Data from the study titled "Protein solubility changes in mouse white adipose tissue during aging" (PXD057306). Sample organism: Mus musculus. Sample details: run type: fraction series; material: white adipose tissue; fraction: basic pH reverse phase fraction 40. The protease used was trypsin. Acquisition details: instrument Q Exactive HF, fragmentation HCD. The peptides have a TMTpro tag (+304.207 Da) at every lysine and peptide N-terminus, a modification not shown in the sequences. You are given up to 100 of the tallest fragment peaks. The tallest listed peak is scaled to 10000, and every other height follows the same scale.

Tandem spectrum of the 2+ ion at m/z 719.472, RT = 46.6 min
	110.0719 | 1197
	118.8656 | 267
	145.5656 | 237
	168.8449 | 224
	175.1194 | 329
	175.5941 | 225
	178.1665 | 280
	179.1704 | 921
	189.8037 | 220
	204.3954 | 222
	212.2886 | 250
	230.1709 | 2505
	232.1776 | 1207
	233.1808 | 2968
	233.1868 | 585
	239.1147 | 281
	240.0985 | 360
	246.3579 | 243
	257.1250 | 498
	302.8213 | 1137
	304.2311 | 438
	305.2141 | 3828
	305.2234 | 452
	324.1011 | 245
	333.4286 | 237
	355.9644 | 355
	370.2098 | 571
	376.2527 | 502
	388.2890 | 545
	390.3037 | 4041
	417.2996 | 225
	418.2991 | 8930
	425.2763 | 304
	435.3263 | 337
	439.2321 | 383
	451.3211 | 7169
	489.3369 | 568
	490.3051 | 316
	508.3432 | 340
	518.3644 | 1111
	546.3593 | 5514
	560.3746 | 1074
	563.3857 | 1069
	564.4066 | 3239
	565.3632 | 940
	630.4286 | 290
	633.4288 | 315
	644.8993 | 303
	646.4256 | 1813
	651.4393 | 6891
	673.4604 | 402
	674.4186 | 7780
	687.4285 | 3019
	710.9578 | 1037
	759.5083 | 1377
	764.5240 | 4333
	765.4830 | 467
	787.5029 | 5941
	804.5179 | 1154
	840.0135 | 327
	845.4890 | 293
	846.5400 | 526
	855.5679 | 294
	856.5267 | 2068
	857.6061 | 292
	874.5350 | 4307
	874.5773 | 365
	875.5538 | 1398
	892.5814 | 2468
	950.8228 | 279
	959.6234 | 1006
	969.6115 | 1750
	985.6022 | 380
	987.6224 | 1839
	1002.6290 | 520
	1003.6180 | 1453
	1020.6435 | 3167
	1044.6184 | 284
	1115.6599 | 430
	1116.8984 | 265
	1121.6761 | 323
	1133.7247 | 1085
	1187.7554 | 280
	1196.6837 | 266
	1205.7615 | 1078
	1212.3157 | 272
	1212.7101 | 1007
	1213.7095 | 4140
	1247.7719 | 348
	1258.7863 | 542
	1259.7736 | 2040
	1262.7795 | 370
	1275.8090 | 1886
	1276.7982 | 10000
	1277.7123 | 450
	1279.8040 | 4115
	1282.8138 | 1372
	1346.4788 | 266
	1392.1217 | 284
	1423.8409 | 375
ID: LQQLSLK, 99%
Modifications: only the fixed ones
Molecular formula: C53[13C]14H118N12[15N]4O17
Monoisotopic mass: 1436.9212 Da
Backbone bonds with an ion: 6 of 6
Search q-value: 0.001
Source protein: EMILIN-1 (Emilin1, Q99K41)
Protein positions: 805-811
Taxon: Mus musculus
Observed mass: 1436.929 Da
Assigned peaks:
int. QQ 257.13
whole tag 305.21
int. QQL 370.21
a1 390.30
b1 418.30
y1 451.32
a2 518.36
b2 546.36
y2 564.41
y3-H2O 633.43
a3 646.43
y3 651.44
b3 674.42
precursor-NH3^2 710.96
a4 759.51
y4 764.52
b4 787.50
a5 846.54
b5-H2O 856.53
b5 874.54
y5-H2O 874.58
y5-NH3 875.55
y5 892.58
a6 959.62
b6-H2O 969.61
b6 987.62
y6-H2O 1002.63
y6-NH3 1003.62
y6 1020.64
Probable second peptide in the scan: IAALTVGGK [z=2] - b2 489.34, y2 508.34, b3 560.37, y3 565.36, b4 673.46, y5 765.48